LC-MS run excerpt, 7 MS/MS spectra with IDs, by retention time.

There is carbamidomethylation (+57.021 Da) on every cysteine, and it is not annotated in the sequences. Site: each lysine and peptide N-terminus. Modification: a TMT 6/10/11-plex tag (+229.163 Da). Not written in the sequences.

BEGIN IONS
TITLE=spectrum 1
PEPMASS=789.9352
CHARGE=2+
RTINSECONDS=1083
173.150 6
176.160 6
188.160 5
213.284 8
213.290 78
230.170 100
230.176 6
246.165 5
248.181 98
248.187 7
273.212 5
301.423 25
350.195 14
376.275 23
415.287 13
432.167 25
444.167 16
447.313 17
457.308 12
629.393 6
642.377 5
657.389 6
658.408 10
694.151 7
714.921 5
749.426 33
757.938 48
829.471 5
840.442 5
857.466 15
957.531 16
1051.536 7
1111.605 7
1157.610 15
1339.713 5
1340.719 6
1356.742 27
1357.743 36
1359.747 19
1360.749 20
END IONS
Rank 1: ARAEAEQM(ox)AK, probability 0.90
Bond coverage: 6 of 9
Protein match: Flotillin-1 (Flot1, O08917)
Precursor neutral mass: 1577.856 Da
Order not shown by the fragments: A1-R2, A5-E6, Q7-M8
Fragment assignments: 230.170 -> tag ion; 273.212 -> a1; 376.275 -> y1; 447.313 -> y2; 457.308 -> b2; 629.393 -> a4; 657.389 -> b4; 658.408 -> y4-CH4SO; 757.938 -> precursor-CH4SO++; 829.471 -> a6; 840.442 -> b6-NH3; 857.466 -> b6; 1051.536 -> y7

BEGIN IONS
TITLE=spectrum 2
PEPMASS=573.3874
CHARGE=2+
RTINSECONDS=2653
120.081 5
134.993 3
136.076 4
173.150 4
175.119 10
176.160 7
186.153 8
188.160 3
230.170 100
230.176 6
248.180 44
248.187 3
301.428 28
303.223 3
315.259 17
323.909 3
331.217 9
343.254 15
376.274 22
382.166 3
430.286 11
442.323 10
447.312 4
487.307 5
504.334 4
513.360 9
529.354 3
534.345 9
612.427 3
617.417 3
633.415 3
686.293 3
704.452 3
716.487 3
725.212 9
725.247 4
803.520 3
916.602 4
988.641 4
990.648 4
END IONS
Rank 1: IVAVSAK, probability 0.99
Bond coverage: 6 of 6
Protein match: Cyclin-dependent kinase 5 activator 1 (Cdk5r1, P61809)
Precursor neutral mass: 1144.760 Da
Order not shown by the fragments: none
Fragment assignments: 230.170 -> tag ion; 315.259 -> a1; 343.254 -> b1; 376.274 -> y1; 430.286 -> y2-NH3; 442.323 -> b2; 447.312 -> y2; 513.360 -> b3; 534.345 -> y3; 612.427 -> b4; 633.415 -> y4; 704.452 -> y5; 803.520 -> y6

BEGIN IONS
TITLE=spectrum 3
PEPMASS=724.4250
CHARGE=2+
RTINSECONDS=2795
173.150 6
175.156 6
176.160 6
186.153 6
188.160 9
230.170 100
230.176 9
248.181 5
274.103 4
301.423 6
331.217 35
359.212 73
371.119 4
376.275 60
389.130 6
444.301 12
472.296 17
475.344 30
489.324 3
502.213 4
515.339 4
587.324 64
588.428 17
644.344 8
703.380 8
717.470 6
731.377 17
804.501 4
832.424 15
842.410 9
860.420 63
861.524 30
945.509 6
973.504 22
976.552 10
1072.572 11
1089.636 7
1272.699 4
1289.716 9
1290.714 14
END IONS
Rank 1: EIDGSEIVK, probability 0.99
Bond coverage: 8 of 8
Protein match: Dedicator of cytokinesis protein 4 (Dock4, P59764)
Precursor neutral mass: 1446.835 Da
Order not shown by the fragments: none
Fragment assignments: 230.170 -> tag ion; 274.103 -> internal-GSE; 331.217 -> a1; 359.212 -> b1; 376.275 -> y1; 389.130 -> internal-DGSE; 444.301 -> a2; 472.296 -> b2; 475.344 -> y2; 587.324 -> b3; 588.428 -> y3; 644.344 -> b4; 703.380 -> a5; 717.470 -> y4; 731.377 -> b5; 804.501 -> y5; 832.424 -> a6; 842.410 -> b6-H2O; 860.420 -> b6; 861.524 -> y6; 945.509 -> a7; 973.504 -> b7; 976.552 -> y7; 1072.572 -> b8; 1089.636 -> y8

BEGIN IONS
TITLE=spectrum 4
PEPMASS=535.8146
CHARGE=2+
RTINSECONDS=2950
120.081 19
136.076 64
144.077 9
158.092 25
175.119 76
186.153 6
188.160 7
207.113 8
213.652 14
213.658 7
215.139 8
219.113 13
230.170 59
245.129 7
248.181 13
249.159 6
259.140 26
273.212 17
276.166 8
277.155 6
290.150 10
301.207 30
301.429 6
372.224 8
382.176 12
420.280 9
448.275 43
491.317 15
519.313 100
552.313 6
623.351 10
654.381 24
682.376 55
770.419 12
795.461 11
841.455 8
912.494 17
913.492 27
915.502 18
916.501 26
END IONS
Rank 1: AFAYLTR, probability 0.99
Bond coverage: 6 of 6
Protein match: EPM2A-interacting protein 1 (Epm2aip1, Q8VEH5)
Precursor neutral mass: 1069.615 Da
Order not shown by the fragments: none
Fragment assignments: 120.081 -> imm. F; 136.076 -> imm. Y; 158.092 -> y1-NH3; 175.119 -> y1; 215.139 -> internal-LT; 219.113 -> internal-FA; 230.170 -> tag ion; 249.159 -> internal-YL-CO; 259.140 -> y2-NH3; 273.212 -> a1; 276.166 -> y2; 277.155 -> internal-YL; 301.207 -> b1; 372.224 -> y3-NH3; 382.176 -> internal-FAY; 420.280 -> a2; 448.275 -> b2; 491.317 -> a3; 519.313 -> b3; 552.313 -> y4; 623.351 -> y5; 654.381 -> a4; 682.376 -> b4; 770.419 -> y6; 795.461 -> b5

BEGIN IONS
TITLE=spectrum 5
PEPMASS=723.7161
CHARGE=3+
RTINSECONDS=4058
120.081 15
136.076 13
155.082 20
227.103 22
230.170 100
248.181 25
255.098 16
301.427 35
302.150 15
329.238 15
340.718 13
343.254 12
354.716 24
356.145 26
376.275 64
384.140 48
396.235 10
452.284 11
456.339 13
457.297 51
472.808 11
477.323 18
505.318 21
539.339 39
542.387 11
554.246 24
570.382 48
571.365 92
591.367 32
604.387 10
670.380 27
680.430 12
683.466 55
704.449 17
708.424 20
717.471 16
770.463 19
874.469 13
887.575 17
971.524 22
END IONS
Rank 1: LLDHM(ox)QNTPGFMYK, probability 0.99
Bond coverage: 9 of 13
Protein match: ATP-dependent RNA helicase DDX18 (Ddx18, Q8K363)
Precursor neutral mass: 2168.126 Da
Order not shown by the fragments: M5-T8, G10-F11
Fragment assignments: 120.081 -> imm. F; 136.076 -> imm. Y; 230.170 -> tag ion; 302.150 -> internal-PGF; 343.254 -> b1; 354.716 -> b4++; 376.275 -> y1; 456.339 -> b2; 539.339 -> y2; 571.365 -> b3; 670.380 -> y3; 680.430 -> a4; 708.424 -> b4; 874.469 -> y5; 971.524 -> y6
Further peaks fit a co-eluting peptide: VQLLHTQNTSLINTK, 3+, precursor 723.43. Ions: 457.297 -> b2; 477.323 -> y2; 570.382 -> b3; 591.367 -> y3; 683.466 -> b4; 704.449 -> y4

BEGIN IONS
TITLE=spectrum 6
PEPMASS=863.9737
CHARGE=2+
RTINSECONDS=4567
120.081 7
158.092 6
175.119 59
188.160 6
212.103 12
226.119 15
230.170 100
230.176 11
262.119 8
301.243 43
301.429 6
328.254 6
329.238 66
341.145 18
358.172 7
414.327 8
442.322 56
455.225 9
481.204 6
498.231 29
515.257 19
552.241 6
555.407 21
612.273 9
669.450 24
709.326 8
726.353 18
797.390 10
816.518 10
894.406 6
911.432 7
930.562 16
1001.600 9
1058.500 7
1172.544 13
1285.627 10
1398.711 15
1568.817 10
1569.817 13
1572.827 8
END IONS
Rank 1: VLINFNAPNPQDR, probability 0.99
Bond coverage: 9 of 12
Protein match: IQ motif and SEC7 domain-containing protein 1 (Iqsec1, Q8R0S2)
Precursor neutral mass: 1725.933 Da
Order not shown by the fragments: P8-N9, P10-D12
Fragment assignments: 120.081 -> imm. F; 158.092 -> y1-NH3; 175.119 -> y1; 212.103 -> internal-PN; 226.119 -> internal-PQ; 230.170 -> tag ion; 262.119 -> internal-NF; 301.243 -> a1; 329.238 -> b1; 341.145 -> internal-PQD; 414.327 -> a2; 442.322 -> b2; 498.231 -> y4-NH3; 515.257 -> y4; 552.241 -> internal-PNPQD; 555.407 -> b3; 612.273 -> y5-NH3; 669.450 -> b4; 709.326 -> y6-NH3; 726.353 -> y6; 797.390 -> y7; 816.518 -> b5; 894.406 -> y8-NH3; 911.432 -> y8; 930.562 -> b6; 1001.600 -> b7; 1058.500 -> y9; 1172.544 -> y10; 1285.627 -> y11; 1398.711 -> y12

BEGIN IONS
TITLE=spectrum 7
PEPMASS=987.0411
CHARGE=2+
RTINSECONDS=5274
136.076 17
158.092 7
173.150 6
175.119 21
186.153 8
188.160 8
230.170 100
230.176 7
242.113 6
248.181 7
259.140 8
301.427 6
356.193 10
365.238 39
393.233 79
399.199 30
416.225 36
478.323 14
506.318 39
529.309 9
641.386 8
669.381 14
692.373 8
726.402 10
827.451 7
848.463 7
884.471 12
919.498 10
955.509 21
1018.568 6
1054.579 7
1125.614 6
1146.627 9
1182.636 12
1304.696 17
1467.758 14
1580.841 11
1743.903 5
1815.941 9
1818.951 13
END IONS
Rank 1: YLYGTGAVAGVYLPGSR, probability 0.99
Bond coverage: 14 of 16
Protein match: Plectin (Plec, Q9QXS1)
Precursor neutral mass: 1972.068 Da
Order not shown by the fragments: P14-S16
Fragment assignments: 136.076 -> imm. Y; 158.092 -> y1-NH3; 175.119 -> y1; 230.170 -> tag ion; 242.113 -> internal-PGS; 365.238 -> a1; 393.233 -> b1; 399.199 -> y4-NH3; 416.225 -> y4; 478.323 -> a2; 506.318 -> b2; 529.309 -> y5; 641.386 -> a3; 669.381 -> b3; 692.373 -> y6; 726.402 -> b4; 827.451 -> b5; 848.463 -> y8; 884.471 -> b6; 919.498 -> y9; 955.509 -> b7; 1018.568 -> y10; 1054.579 -> b8; 1125.614 -> b9; 1146.627 -> y12; 1182.636 -> b10; 1304.696 -> y14; 1467.758 -> y15; 1580.841 -> y16

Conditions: The sample material stems from Mus musculus. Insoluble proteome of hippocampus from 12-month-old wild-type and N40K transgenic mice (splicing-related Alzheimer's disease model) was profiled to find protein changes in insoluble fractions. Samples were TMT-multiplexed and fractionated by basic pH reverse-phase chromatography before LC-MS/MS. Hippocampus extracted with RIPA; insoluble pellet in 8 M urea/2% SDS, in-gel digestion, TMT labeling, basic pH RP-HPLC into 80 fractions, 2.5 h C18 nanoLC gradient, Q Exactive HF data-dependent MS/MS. The sample: run type: fraction series; material: hippocampus; time: 12 months of age; extract: RIPA-insoluble fraction (8 M urea, 2% SDS); tmt mix: wild type and N40K transgenic; fraction: 29. Digestion: trypsin. Which instrument and fragmentation? Q Exactive HF and HCD.